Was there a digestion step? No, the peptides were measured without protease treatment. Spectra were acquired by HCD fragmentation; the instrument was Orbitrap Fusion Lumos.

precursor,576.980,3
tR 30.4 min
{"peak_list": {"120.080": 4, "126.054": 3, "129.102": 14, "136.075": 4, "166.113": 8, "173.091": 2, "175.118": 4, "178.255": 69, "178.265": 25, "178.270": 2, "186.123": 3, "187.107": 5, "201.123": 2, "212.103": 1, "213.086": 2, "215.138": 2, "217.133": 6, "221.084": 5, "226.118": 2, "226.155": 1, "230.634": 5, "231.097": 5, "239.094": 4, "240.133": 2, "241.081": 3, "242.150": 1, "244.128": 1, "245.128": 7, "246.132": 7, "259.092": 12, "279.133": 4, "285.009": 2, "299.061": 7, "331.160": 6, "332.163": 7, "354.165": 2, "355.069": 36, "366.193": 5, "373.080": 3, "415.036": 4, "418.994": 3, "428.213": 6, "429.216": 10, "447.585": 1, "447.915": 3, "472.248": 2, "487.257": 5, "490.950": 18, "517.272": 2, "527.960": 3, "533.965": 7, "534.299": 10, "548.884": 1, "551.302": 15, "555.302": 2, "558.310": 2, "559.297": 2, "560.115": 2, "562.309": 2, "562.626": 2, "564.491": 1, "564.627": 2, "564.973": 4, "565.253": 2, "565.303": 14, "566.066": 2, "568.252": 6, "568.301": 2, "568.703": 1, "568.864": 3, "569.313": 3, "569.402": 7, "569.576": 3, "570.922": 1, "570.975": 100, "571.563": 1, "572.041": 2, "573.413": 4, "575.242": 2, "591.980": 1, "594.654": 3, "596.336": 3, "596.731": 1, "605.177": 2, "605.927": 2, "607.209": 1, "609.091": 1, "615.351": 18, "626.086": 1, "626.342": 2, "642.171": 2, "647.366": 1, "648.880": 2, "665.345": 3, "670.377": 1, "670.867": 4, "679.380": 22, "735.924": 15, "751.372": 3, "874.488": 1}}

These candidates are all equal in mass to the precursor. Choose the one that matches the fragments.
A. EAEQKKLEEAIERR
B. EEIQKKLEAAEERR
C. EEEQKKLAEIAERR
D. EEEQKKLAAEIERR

Option B. Series b and y, matched ions: 3 for A, 10 for B, 5 for C and 5 for D.

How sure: 99%
Annotation:
- p-H2O³⁺, 570.975
- y11²⁺, 679.380
- y10²⁺, 615.351
- y12³⁺, 490.950
- y9²⁺, 551.302
- y12²⁺, 735.924
- b2, 259.092
- y13³⁺ iso1, 534.299
- y2²⁺, 166.113
- y13³⁺, 533.965
- a2, 231.097
- y6²⁺, 366.193
- y8²⁺, 487.257
- y3²⁺, 230.634
- y11-NH3²⁺, 670.867
- y1, 175.118
- b2-H2O, 241.081
- b3-H2O, 354.165
- y11-H2O²⁺, 670.377